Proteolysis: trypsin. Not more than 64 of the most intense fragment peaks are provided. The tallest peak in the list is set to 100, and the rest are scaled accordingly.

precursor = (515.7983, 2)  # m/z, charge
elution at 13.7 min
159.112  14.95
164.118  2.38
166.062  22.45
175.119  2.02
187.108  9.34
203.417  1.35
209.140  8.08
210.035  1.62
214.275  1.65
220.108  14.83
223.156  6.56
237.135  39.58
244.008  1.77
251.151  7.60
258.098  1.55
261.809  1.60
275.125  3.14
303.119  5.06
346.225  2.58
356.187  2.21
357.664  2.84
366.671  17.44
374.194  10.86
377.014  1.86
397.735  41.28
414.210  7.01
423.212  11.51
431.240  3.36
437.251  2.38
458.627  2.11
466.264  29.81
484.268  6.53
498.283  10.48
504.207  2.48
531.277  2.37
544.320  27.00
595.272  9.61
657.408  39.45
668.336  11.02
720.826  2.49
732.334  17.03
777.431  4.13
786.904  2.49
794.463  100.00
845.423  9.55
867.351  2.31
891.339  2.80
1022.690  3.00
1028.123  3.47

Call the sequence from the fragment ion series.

From precursor m/z 515.7983 and charge 2+, the neutral mass comes to 1029.582 Da.

y ions: C-terminus first, starting mass water plus a proton (19.018):
y1 175.119: +156.101 = R
y3 431.240: +256.121 = a gap consistent with Q + Q
y4 544.320: +113.080 = L/I
y5 657.408: +113.088 = L/I
y6 794.463: +137.055 = H
Last y -> MH+ (whole peptide): 236.13 = tentatively H + V, order unknown

For the b series, read from the N-terminus and start from a proton (1.007):
b2 237.135: +236.128 = tentatively H + V, order unknown
b3 374.194: +137.059 = H

Result: [gap 236.128]HLL[gap 256.121]R, incomplete where a mass is shown. Read L as L or I.

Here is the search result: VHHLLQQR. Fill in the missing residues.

- VH: calculated 236.127, observed 236.128
- QQ: calculated 256.117, observed 256.121
Calculated mass 1029.583 Da; observed 1029.582 Da.

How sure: 99%
Fragment assignments: 175.119: y1+, 431.240: y3+, 544.320: y4+, 657.408: y5+, 794.463: y6+, 397.735: y6++, 466.264: y7++, 237.135: b2+, 374.194: b3+, 414.210: y3-NH3+, 777.431: y6-NH3+, 356.187: b3-H2O+, 209.140: a2+, 223.156: int HL-CO, 251.151: int HL, 275.125: int HH
Probable second peptide in the scan: SVIHTEM(+15.99)AK/2 at m/z 516.26, with 187.108: b2+, 437.251: b4+, 595.272: y5+, 732.334: y6+, 845.423: y7+